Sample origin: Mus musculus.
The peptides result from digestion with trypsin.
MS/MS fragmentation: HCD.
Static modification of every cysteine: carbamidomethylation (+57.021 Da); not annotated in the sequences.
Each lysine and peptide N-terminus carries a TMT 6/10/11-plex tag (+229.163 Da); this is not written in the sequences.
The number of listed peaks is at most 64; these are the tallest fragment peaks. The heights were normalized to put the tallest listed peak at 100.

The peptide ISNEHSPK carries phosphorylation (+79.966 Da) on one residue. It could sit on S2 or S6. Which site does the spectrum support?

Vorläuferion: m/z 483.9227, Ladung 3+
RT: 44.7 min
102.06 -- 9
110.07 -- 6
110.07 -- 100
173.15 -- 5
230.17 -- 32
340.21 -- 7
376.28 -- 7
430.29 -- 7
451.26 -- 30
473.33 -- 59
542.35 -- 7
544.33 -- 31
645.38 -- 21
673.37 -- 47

The peptide is ISNEHS[+79.9663]PK, with the modification on S6. The ions b2 at 430.29, b3 at 544.33 and b4 at 673.37 fit S6 and not S2.

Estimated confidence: very strong, 99%
Peak annotations:
- y1, 376.28
- y2, 473.33
- b2, 430.29
- b3, 544.33
- b4, 673.37
- y3-H3PO4, 542.35
- y4-H3PO4++, 340.21
- a4, 645.38
- p-H3PO4+++, 451.26
- immonium E, 102.06
- immonium H, 110.07
- whole tag, 230.17